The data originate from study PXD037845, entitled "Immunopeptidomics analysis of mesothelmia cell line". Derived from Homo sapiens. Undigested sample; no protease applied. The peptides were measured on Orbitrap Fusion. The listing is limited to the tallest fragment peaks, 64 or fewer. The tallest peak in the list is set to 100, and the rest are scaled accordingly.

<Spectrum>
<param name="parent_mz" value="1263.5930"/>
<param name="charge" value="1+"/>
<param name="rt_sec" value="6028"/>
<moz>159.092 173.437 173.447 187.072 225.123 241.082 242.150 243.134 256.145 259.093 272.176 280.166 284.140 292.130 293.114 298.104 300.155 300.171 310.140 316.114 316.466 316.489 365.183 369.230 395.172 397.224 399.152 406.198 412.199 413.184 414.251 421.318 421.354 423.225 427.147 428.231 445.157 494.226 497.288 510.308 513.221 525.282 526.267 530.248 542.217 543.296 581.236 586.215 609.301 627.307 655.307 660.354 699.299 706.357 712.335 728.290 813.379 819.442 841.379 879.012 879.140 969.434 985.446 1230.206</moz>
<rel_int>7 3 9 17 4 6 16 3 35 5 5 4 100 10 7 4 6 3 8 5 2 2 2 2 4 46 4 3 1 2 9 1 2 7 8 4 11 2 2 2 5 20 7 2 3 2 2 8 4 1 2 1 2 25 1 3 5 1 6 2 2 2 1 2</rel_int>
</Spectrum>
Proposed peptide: EEGEIPWLQY, 99%
Formula: C59H82N12O19
Theoretical neutral mass: 1262.5819 Da
Matched intensity: 20%
Residues the ladder does not order: Q9-Y10
Ions assigned: immonium W 159.092, b2 259.093, y2-H2O 292.130, y2 310.140, b3 316.114, y3 423.225, b4 445.157, y4 609.301, y5 706.357, a7 813.379, y6 819.442, b7 841.379